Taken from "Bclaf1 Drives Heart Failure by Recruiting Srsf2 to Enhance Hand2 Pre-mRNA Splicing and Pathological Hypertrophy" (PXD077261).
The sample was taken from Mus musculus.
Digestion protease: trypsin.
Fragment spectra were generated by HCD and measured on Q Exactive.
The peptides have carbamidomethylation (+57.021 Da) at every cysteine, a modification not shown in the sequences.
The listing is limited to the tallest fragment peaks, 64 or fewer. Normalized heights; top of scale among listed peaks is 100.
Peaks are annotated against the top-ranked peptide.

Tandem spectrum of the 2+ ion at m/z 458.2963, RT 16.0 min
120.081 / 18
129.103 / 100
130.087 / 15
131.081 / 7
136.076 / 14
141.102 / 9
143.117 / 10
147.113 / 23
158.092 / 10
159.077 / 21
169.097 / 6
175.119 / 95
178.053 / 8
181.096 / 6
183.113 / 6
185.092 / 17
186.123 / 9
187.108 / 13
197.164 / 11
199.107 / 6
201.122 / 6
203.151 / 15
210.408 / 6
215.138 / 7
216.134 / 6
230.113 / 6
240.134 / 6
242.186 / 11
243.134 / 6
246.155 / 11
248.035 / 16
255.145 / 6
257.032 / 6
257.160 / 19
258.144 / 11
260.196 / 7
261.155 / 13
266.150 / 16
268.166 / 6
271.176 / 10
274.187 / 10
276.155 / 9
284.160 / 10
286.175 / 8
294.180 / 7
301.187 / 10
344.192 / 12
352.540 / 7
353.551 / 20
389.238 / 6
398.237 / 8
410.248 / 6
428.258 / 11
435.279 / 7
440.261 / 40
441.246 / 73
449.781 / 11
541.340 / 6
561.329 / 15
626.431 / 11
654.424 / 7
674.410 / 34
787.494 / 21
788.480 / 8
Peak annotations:
129.103: y_1-H2O
674.410: y_6
147.113: y_1
787.494: y_7
130.087: y_1-NH3
561.329: y_5
242.186: b_2
449.781: prec-NH3^2
258.144: y_2-H2O
276.155: y_2
389.238: y_3
Possible identities:
1) KLLTALEK | confident, 99%
Formula: C42H78N10O12
Calculated mass: 914.5801 Da
Error: -2.2 ppm
Explained intensity: 27%
Cleavages seen: 6 of 7
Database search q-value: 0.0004
Precursor neutral mass: 914.578 Da
Order taken from the database: T4-A5